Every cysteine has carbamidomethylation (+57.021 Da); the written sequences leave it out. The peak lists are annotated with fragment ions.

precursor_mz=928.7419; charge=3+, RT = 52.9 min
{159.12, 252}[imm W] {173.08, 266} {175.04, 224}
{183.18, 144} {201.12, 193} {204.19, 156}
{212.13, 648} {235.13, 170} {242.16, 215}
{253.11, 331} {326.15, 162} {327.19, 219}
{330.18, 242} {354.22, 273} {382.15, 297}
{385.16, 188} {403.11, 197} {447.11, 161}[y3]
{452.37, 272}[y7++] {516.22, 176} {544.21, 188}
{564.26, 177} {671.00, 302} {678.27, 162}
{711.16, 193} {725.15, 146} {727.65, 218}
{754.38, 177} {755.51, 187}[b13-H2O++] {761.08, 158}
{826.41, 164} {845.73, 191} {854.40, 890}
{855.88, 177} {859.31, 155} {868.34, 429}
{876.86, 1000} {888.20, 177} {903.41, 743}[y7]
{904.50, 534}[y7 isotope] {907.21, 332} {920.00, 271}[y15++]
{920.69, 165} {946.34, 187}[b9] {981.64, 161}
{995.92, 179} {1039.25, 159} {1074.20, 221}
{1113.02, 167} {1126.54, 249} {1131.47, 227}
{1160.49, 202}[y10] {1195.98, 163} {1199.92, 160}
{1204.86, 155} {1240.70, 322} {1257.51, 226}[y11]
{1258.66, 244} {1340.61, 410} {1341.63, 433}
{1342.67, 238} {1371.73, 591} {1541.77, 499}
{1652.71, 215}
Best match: TETESNVNAYEECPSGIPIDMWNK
Probability correct: 90%
Formula: C118H178N30O44S2 | Theoretical neutral mass: 2783.2055 Da | Precursor mass error: -0.6 ppm | Bond coverage: 5 of 23 | Measured neutral mass: 2783.204 Da | Residues the ladder does not order: T1-A9, Y10-C13, S15-I17, P18-M21, W22-K24

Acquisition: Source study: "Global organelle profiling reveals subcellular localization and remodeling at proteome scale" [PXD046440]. The study's record names Homo sapiens and Human coronavirus OC43. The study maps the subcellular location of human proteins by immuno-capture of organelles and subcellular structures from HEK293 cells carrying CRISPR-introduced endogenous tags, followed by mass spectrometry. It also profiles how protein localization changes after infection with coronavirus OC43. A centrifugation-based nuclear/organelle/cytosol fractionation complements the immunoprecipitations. Conditions of this sample: strain: HEK293; material: cells. Proteins were cut into peptides with trypsin. The fragmentation method was HCD, and the measurements were made on Orbitrap Fusion Lumos. Fragment m/z values are accurate only to about 0.5.